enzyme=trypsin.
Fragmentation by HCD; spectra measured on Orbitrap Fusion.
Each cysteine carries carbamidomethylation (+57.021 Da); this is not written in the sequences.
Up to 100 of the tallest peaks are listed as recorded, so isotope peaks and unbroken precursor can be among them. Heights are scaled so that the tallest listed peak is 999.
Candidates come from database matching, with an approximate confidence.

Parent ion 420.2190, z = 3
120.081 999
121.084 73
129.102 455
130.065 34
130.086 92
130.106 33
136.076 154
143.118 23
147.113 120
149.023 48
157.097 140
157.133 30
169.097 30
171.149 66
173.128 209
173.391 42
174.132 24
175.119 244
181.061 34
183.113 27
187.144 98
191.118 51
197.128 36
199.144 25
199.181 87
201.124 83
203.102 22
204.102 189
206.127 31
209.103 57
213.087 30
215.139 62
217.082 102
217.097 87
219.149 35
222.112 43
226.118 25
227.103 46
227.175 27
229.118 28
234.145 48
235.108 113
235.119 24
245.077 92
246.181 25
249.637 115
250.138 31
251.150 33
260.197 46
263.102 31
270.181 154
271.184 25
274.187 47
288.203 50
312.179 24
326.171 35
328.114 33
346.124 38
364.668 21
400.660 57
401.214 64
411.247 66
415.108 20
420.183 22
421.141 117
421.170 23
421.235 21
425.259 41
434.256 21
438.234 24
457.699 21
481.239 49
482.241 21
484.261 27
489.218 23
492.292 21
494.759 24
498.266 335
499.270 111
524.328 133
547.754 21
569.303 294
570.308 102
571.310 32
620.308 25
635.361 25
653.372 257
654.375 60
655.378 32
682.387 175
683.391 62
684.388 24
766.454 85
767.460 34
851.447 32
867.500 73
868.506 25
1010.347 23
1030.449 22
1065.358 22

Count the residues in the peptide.
Number of residues: 10.

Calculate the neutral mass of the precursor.
The neutral mass is 1257.635 Da, from (m/z − 1.00728) × 3.

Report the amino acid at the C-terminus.
It is arginine (R).

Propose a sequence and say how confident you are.
FDETIELHVR [near certain]

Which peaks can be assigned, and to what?
120.08 imm F
121.08 imm F iso1
175.12 y1
206.13 y3(2+)
235.11 a2
263.10 b2
274.19 y2
328.11 int DET-H2O
346.12 int DET
411.25 y3
434.26 y7(2+)
524.33 y4
635.36 y5-H2O
653.37 y5
654.38 y5 iso1
655.38 y5 iso2
766.45 y6
767.46 y6 iso1
867.50 y7
868.51 y7 iso1

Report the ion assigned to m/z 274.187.
You are looking at y2 at m/z 274.187, which corresponds to the last 2 residues (VR), charge 1+.

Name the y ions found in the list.
y1, y2, y3, y4, y5, y6 and y7.